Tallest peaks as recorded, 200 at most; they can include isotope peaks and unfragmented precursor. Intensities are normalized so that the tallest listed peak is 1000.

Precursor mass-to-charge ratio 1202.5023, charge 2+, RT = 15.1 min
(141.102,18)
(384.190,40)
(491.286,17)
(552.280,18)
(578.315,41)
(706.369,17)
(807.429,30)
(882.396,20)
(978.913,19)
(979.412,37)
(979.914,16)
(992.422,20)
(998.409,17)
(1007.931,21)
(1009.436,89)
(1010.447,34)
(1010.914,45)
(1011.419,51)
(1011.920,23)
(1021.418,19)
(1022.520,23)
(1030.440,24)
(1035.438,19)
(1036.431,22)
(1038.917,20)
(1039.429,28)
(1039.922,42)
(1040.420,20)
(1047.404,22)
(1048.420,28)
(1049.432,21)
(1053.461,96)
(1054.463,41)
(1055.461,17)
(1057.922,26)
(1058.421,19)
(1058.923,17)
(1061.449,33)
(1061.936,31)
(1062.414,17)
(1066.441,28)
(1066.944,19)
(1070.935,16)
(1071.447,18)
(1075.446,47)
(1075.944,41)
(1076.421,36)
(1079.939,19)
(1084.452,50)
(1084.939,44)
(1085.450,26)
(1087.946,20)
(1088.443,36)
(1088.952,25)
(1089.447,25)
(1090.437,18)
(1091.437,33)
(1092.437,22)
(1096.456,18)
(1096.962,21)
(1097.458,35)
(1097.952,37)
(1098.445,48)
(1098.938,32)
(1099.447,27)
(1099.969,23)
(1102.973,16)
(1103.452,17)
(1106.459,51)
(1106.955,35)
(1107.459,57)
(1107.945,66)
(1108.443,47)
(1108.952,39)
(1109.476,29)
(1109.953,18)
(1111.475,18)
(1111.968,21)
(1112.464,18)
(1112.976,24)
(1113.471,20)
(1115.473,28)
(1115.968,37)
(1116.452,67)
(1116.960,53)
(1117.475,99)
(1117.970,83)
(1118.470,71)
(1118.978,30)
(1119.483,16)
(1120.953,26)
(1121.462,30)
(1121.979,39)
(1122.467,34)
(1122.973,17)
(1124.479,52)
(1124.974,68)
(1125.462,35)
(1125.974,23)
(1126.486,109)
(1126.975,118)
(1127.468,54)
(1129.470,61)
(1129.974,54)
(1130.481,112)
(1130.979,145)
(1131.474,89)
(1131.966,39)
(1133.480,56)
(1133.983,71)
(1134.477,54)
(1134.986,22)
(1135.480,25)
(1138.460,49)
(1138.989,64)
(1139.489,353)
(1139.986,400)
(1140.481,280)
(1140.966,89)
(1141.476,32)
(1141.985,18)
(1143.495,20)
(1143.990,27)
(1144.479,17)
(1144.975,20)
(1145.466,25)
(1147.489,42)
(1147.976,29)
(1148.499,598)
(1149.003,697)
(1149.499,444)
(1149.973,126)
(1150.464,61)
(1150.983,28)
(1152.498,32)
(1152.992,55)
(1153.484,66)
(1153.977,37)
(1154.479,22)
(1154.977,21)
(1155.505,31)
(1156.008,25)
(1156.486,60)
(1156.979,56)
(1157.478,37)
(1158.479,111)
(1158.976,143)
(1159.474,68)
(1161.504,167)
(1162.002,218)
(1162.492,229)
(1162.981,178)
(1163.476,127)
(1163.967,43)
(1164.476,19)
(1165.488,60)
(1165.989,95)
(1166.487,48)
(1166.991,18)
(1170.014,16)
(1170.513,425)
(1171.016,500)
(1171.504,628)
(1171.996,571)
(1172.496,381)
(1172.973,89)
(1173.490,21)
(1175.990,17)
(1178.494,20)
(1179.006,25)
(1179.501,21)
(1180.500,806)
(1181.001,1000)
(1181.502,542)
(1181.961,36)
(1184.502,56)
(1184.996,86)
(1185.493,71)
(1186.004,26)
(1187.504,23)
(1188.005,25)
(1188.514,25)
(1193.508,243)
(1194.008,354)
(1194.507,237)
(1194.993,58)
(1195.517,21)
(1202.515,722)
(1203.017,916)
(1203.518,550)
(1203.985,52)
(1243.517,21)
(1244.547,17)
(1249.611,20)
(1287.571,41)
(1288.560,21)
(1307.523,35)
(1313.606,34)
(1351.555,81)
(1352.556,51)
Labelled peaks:
y5+ 491.286
y6+ +S 578.315
y7+ +Q 706.369
y8+ +T 807.429
y10+ +SQ 1022.520
y13+ +GSM[+15.9949] 1313.606
y21++ 1010.914
y22++ +T 1061.449
b4+ 384.190
b6+ +PA 552.280
b12+ 1091.437
y13-CH4SO+ 1249.611
y23-H2O++ 1109.476
y24-NH3++ 1158.479
a2+ 141.102
parent-CH4SO++ 1170.513
parent-H2O++ 1193.508
parent++ 1202.515
y21++ 13C 1011.419
y21++ 13C2 1011.920
b12+ 13C 1092.437
y24-NH3++ 13C 1158.976
y24-NH3++ 13C2 1159.474
parent-CH4SO++ 13C 1171.016
parent-H2O++ 13C 1194.008
parent-H2O++ 13C2 1194.507
parent++ 13C 1203.017
parent++ 13C2 1203.518
Potential peptides:
#1 APNTPASGANGDGSM[+15.9949]SQTQSGSTVK with a potassium ion in place of a proton (+37.956 Da) (unlocalised): toss-up
Precursor neutral mass: 2402.990 Da

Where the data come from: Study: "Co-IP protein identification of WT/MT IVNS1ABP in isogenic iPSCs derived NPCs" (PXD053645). The specimen is from Homo sapiens. Recorded for this sample: material: iPSC-derived neural progenitor cells; extract: IVNS1ABP antibody co-immunoprecipitation. The enzyme used for digestion was trypsin. The measurements used LTQ Orbitrap Elite as the mass spectrometer and HCD for fragmentation.